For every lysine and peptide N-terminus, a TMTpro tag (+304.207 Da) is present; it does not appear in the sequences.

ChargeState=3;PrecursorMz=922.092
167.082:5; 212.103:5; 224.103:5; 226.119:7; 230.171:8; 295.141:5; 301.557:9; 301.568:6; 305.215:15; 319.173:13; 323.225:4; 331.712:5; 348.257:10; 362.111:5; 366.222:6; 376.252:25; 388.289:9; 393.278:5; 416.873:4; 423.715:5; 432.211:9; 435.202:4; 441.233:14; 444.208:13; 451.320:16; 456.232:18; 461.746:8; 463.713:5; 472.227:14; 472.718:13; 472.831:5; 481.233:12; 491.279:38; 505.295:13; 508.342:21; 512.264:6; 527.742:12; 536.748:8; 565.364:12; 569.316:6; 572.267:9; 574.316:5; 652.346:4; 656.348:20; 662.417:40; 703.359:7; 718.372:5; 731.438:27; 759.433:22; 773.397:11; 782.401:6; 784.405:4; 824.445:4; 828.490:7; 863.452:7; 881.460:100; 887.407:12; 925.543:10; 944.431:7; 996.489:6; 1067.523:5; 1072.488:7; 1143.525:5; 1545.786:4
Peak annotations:
m/z 451.320: y1+ +K
m/z 508.342: y2+ +G
m/z 565.364: y3+ +G
m/z 662.417: y4+ +P
m/z 331.712: y4++
m/z 512.264: y7++ +PPS(ph)
m/z 718.372: y11++
m/z 376.252: b1+ +A
m/z 491.279: b2+ +D
m/z 731.438: y5-H3PO4+
m/z 366.222: y5-H3PO4++
m/z 828.490: y6-H3PO4+
m/z 925.543: y7-H3PO4+
m/z 348.257: a1+
m/z 212.103: internal-PGG
m/z 362.111: internal-PPS(ph)
m/z 305.215: whole tag
Interpretation: ADHRS(ph)S(ph)PNVANQPPS(ph)PGGK
Estimated confidence: likely

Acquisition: organism=Mus musculus. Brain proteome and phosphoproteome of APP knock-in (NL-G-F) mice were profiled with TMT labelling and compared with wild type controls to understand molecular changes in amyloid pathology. Protein cleavage by trypsin. For these measurements the instrument was Q Exactive HF and fragmentation was done by HCD.